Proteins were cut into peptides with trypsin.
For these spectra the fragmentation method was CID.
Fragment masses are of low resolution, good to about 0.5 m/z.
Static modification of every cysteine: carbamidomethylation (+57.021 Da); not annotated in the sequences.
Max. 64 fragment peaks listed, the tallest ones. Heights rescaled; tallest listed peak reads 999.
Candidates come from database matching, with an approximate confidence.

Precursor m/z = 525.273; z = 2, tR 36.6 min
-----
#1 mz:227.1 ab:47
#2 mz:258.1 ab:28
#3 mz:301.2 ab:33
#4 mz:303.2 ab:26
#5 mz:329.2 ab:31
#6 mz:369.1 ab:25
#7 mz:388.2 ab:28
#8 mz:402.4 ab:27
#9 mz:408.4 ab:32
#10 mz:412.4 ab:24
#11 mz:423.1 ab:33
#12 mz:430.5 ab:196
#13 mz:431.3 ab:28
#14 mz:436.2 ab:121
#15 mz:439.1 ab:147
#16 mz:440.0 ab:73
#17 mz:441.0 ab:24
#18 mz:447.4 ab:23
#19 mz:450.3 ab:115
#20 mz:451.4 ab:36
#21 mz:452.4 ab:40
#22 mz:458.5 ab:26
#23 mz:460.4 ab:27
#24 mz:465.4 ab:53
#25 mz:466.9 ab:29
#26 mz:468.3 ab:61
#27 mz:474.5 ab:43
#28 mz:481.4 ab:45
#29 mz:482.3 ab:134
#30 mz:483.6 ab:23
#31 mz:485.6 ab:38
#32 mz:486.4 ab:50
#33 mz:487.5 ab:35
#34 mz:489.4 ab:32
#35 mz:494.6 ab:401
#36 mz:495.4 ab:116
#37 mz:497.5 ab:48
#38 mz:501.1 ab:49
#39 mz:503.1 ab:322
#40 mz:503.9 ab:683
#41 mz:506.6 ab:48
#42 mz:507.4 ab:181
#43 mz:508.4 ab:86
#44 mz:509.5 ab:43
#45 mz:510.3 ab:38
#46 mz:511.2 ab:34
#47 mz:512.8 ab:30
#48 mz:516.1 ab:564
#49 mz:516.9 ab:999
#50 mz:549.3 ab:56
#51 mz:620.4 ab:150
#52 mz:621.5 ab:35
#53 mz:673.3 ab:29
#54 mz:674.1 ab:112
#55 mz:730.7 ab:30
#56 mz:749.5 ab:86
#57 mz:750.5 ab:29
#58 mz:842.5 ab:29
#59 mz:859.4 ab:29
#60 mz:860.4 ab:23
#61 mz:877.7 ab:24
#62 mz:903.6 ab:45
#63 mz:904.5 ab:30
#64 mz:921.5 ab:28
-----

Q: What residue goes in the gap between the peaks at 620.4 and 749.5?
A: Gap of 129.1 observed, consistent with residue mass 129.0 for glutamate (E).

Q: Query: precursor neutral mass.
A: Result 1048.531 Da; calc: (m/z − 1.00728) × 2.

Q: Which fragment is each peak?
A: y2 = 303.2, y3 = 450.3, y4 = 549.3, y5 = 620.4, y6 = 749.5, y7++ = 439.1, b2 = 301.2, b4 = 501.1, b7 = 903.6, y7-H2O++ or b3 = 430.5, prec-H2O++ = 516.1, y3 isotope = 451.4, y5 isotope = 621.5, y6 isotope = 750.5, b7 isotope = 904.5

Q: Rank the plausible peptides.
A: (carb)-EQEAVFRK (strong)

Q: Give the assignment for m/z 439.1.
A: m/z 439.1: y7++, the last 7 residues (QEAVFRK), charge 2+.

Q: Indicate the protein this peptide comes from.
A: Uncharacterized zinc protease YmfH (ymfH, O31766), residues 240 to 247.

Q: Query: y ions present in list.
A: y2, y3, y4, y5, y6 and y7.